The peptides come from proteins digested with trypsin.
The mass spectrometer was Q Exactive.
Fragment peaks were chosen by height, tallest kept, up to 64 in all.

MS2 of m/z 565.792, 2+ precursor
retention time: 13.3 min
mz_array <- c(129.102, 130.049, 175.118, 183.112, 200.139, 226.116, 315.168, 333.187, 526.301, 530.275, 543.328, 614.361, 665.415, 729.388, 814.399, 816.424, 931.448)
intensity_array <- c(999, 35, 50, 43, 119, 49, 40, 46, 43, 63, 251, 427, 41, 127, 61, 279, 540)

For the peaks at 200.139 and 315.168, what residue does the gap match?
Here the gap is 115.029, a match for aspartate (D) with its residue mass of 115.027.

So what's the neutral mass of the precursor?
1129.569 Da, the result of (m/z minus 1.00728) times 2.

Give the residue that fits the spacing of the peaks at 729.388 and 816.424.
Difference 87.036, in line with serine (S) (residue mass 87.032).

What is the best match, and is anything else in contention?
AKDSDAPIGTR (0.99)

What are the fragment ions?
y9	931.448
y6	614.361
y8	816.424
y5	543.328
y7	729.388
b2	200.139
y10(2+)	530.275
y1	175.118
y3	333.187
b2-17	183.112
y5-17	526.301
b3	315.168

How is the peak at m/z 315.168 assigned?
The ion b3 accounts for m/z 315.168: the first 3 residues (AKD), charge 1+.

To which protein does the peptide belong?
Glucose repressible protein Grg1, putative (AFUA_5G14210, Q4WW28, Aspergillus fumigatus), residues 31 to 41.

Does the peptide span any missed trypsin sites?
The peptide has 1, after K2.

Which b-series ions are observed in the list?
b2 and b3.